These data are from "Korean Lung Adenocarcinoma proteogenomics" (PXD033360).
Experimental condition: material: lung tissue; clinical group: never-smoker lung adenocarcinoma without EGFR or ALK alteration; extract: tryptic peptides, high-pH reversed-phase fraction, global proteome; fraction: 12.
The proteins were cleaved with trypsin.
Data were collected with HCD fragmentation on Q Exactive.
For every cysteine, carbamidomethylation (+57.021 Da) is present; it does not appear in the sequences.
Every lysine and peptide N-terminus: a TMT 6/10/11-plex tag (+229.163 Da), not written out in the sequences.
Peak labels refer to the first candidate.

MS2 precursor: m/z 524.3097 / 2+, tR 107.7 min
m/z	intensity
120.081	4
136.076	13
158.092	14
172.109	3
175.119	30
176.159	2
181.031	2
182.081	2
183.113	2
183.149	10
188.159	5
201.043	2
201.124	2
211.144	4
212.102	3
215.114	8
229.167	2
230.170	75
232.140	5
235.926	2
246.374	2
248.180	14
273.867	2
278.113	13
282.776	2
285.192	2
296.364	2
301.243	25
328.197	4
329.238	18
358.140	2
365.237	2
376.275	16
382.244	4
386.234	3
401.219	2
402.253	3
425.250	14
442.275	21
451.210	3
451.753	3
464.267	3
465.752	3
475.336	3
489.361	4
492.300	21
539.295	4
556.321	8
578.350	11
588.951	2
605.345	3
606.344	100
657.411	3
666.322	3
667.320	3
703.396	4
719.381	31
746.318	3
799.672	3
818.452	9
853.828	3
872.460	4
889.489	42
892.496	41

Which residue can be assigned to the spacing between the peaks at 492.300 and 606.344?
The separation is 114.044, consistent with asparagine (N) at residue mass 114.043.

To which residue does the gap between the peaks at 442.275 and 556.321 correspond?
A difference of 114.046 is observed; it matches asparagine (N), residue mass 114.043.

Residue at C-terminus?
Arginine, R.

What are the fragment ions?
y1 at 175.12, y2 at 232.14, y4 at 442.28, y5 at 556.32, y6 at 719.38, b1 at 329.24, b2 at 492.30, b3 at 606.34, b4 at 703.40, y1-NH3 at 158.09, y2-NH3 at 215.11, y3-NH3 at 328.20, y4-NH3 at 425.25, y5-NH3 at 539.30, a1 at 301.24, a3 at 578.35, PL-CO internal at 183.15, PL internal at 211.14, NP internal at 212.10, YN internal at 278.11, immonium Y at 136.08, intact tag at 230.17

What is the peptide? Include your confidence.
VYNPLGR
Match confidence: 99%